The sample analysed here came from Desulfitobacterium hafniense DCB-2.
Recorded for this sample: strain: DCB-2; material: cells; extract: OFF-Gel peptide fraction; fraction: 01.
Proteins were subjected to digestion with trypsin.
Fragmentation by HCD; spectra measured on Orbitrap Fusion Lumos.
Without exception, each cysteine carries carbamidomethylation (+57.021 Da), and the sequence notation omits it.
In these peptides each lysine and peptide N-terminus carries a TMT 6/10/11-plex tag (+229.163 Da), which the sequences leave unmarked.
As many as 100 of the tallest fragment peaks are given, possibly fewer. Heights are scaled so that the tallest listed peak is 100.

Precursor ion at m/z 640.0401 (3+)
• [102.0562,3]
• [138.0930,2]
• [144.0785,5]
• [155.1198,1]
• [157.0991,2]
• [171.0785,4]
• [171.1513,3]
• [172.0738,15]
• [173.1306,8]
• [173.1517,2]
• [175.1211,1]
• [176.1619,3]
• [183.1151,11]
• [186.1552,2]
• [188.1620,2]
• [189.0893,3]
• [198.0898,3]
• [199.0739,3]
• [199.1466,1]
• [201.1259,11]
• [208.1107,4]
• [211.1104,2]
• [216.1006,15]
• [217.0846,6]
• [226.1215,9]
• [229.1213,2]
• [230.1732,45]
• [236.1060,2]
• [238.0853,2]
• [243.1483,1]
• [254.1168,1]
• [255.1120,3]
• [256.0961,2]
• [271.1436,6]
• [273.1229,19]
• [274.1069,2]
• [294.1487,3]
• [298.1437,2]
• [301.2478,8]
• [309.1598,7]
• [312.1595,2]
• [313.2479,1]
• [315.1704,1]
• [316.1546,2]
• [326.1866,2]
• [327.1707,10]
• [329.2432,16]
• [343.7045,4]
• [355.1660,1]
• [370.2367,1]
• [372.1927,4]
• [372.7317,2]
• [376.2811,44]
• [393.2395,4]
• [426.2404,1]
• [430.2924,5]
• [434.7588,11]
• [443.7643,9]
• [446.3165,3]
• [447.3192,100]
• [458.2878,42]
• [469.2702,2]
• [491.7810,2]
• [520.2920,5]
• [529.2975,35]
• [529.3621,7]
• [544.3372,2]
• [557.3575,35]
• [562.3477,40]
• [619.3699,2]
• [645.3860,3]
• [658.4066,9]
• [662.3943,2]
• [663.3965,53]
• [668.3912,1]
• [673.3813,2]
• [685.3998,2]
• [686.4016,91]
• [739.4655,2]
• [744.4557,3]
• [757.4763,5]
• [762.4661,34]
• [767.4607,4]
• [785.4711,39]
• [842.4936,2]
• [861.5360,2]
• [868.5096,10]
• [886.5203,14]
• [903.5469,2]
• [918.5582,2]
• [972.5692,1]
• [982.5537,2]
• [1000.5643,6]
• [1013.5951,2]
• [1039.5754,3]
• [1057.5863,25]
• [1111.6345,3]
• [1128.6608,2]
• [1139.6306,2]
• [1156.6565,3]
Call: VEVEVTNGVVTDAK, firm
Molecular formula: C78[13C]8H146N18[15N]2O28 | Mass error: +8.3 ppm | Intensity explained: 83% | Bond coverage: 13 of 13 | Protein: Hydrogen:quinone oxidoreductase (Dhaf_2742, B8FWF6) | Measured neutral mass: 1917.098 Da | Order taken from the database: none
Ions assigned: 102.0562: E immonium, 144.0785: int NG-28, 157.0991: int GV, 171.1513: int VV-28, 172.0738: int NG, 173.1306: int VT-28, 183.1151: int VT-18, 189.0893: int TD-28, 198.0898: int TN-18, 199.0739: int TD-18, 199.1466: int VV, 201.1259: int VT, 211.1104: int EV-18, 216.1006: int TN, 217.0846: int TD, 229.1213: int EV, 230.1732: tag ion, 255.1120: int TNG-18, 271.1436: int NGV, 273.1229: int TNG, 298.1437: int VTD-18, 301.2478: a1, 315.1704: int VTN, 316.1546: int VTD, 329.2432: b1, 372.1927: int VTNG, 372.7317: y5-18(2+), 376.2811: y1, 430.2924: a2, 447.3192: y2, 458.2878: b2, 529.3621: a3, 544.3372: y3-18, 557.3575: b3, 562.3477: y3, 645.3860: y4-18, 658.4066: a4, 663.3965: y4, 668.3912: b4-18, 686.4016: b4, 744.4557: y5-18, 757.4763: a5, 762.4661: y5, 767.4607: b5-18, 785.4711: b5, 861.5360: y6, 868.5096: b6-18, 886.5203: b6, 918.5582: y7, 972.5692: a7, 982.5537: b7-18, 1000.5643: b7, 1039.5754: b8-18, 1057.5863: b8, 1128.6608: a9, 1139.6306: b9-17, 1156.6565: b9